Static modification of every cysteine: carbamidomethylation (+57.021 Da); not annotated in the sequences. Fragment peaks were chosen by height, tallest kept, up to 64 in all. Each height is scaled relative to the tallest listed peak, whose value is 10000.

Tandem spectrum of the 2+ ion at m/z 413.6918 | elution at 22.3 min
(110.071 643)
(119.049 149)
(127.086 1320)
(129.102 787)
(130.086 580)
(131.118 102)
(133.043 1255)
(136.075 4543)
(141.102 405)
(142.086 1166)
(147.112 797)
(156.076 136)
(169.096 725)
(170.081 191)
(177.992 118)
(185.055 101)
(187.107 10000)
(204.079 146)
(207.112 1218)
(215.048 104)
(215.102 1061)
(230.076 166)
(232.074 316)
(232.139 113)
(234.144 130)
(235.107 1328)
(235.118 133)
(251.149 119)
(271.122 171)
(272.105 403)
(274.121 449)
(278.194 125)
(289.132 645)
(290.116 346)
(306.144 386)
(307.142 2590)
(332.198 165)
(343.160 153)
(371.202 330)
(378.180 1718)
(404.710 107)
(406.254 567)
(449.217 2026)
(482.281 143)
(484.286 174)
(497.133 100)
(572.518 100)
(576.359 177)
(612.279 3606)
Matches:
  DVYAACK (99%)
Calculated monoisotopic mass: 825.3691 Da | Cleavages seen: 5 of 6 | Protein: Lactoylglutathione lyase (Bm9083, A0A0K0JY22) | Protein positions: 213-219 | Species: Brugia malayi | Precursor neutral mass: 825.369 Da | Residues whose order the peaks leave open: D1-V2
Peak assignments:
(110.071 643) unknown
(119.049 149) unknown
(127.086 1320) unknown
(129.102 787) y(1)-H2O
(130.086 580) y(1)-NH3
(131.118 102) unknown
(133.043 1255) immonium C(cam)
(136.075 4543) immonium Y
(141.102 405) unknown
(142.086 1166) unknown
(147.112 797) y(1)
(156.076 136) unknown
(169.096 725) unknown
(170.081 191) unknown
(177.992 118) unknown
(185.055 101) unknown
(187.107 10000) a(2)
(204.079 146) int AC-CO
(207.112 1218) int YA-CO
(215.048 104) unknown
(215.102 1061) b(2)
(230.076 166) unknown
(232.074 316) int AC
(232.139 113) unknown
(234.144 130) unknown
(235.107 1328) int YA
(235.118 133) unknown
(251.149 119) unknown
(271.122 171) unknown
(272.105 403) unknown
(274.121 449) unknown
(278.194 125) unknown
(289.132 645) y(2)-H2O
(290.116 346) y(2)-NH3
(306.144 386) int YAA
(307.142 2590) y(2)
(332.198 165) unknown
(343.160 153) unknown
(371.202 330) unknown
(378.180 1718) y(3)
(404.710 107) unknown
(406.254 567) unknown
(449.217 2026) y(4)
(482.281 143) unknown
(484.286 174) unknown
(497.133 100) unknown
(572.518 100) unknown
(576.359 177) unknown
(612.279 3606) y(5)

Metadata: The sample derives from Brugia malayi. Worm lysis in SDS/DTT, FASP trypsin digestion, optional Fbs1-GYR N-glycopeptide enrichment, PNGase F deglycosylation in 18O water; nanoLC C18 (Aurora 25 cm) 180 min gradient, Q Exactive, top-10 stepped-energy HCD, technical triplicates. The proteins underwent trypsin digestion. The fragmentation method was HCD, and the measurements were made on Q Exactive.